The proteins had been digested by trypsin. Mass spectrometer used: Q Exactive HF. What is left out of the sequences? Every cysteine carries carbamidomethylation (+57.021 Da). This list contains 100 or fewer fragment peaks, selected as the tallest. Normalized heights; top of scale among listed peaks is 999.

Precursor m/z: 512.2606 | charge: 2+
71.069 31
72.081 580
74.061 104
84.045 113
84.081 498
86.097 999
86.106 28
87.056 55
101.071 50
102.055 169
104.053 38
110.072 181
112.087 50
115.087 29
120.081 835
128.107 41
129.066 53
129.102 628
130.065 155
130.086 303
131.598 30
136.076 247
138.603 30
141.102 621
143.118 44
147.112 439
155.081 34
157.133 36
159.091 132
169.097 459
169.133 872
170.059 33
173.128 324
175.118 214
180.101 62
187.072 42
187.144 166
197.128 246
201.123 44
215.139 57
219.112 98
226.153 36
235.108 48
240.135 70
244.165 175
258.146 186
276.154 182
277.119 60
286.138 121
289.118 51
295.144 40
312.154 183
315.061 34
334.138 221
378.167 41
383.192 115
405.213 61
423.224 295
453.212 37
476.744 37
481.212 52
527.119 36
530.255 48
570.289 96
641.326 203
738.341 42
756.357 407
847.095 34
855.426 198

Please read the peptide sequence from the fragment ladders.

The precursor appears at m/z 512.2606 with charge 2+; its neutral mass is 1022.507 Da.

The y ions, taken from the C-terminus, build up from water plus a proton (19.018):
y1 147.112: +128.094 = K
y2 276.154: +129.042 = E
y3 423.224: +147.070 = F
y4 570.289: +147.065 = F
y5 641.326: +71.037 = A
y6 756.357: +115.031 = D
y7 855.426: +99.069 = V
Step from the final y ion to the whole peptide (MH+): 168.09 = perhaps A + P (order unknown)

The b series goes from the N-terminus, and its starting value is a proton (1.007):
b2 169.097: +168.090 = perhaps A + P (order unknown)
b4 383.192: +214.095 = perhaps D + V (order unknown)

Sequence with mass gaps: [gap 168.090]VDAFFEK.

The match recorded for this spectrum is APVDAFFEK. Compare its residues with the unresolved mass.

168.090 = AP (calculated 168.090)
Total: 1022.507 Da calculated, 1022.507 Da from the precursor.

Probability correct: 99%
Explained peaks: 169.133 -> internal PV-CO; 120.081 -> immonium F; 129.102 -> y1-H2O; 141.102 -> a2; 72.081 -> immonium V; 84.081 -> immonium K-NH3; 169.097 -> b2; 147.112 -> y1; 756.357 -> y6; 130.086 -> y1-NH3; 423.224 -> y3; 197.128 -> internal PV; 334.138 -> internal DAF; 641.326 -> y5; 855.426 -> y7; 258.146 -> y2-H2O; 312.154 -> internal PVD; 276.154 -> y2; 102.055 -> immonium E; 286.138 -> internal VDA; 383.192 -> b4; 84.045 -> immonium E-H2O; 219.112 -> internal AF; 570.289 -> y4; 405.213 -> y3-H2O; 277.119 -> internal FE; 738.341 -> y6-H2O; 187.072 -> internal DA; 295.144 -> internal FF; 476.744 -> y8(2+)